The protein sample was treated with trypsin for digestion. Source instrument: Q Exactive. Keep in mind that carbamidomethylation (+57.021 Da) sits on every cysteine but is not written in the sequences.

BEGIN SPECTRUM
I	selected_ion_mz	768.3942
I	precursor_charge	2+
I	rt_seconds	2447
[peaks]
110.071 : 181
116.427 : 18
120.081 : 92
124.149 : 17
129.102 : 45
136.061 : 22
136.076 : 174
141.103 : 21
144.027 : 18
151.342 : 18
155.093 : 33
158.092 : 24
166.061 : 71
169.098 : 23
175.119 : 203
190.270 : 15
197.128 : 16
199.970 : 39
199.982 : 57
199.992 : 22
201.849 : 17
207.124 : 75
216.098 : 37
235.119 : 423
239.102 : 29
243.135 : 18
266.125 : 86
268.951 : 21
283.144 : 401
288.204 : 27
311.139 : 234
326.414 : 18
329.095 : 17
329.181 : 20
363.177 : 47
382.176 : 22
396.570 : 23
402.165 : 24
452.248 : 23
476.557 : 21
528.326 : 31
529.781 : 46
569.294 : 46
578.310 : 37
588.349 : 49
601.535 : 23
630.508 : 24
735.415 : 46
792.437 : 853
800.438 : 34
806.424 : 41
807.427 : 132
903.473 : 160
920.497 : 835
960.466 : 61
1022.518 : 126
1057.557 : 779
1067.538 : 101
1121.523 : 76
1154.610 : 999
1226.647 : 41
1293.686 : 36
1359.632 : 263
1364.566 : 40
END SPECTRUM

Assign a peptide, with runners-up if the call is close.
YFAPHQGFTQALR (confidence 99%)

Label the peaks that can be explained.
110.071 imm. H
120.081 imm. F
136.076 imm. Y
141.103 internal-AP-28
158.092 y1-17
169.098 internal-AP
175.119 y1
207.124 internal-PH-28
235.119 internal-PH
266.125 internal-HQ
283.144 a2
288.204 y2
311.139 b2
363.177 internal-PHQ
382.176 b3
569.294 y10-17^2
588.349 y5
735.415 y6
792.437 y7
903.473 y8-17
920.497 y8
1057.557 y9
1154.610 y10

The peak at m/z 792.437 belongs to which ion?
What appears at m/z 792.437 is y7, namely the last 7 residues (GFTQALR), charge 1+.

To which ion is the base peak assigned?
Assignment for m/z 1154.610: y10, i.e. the last 10 residues (PHQGFTQALR), charge 1+.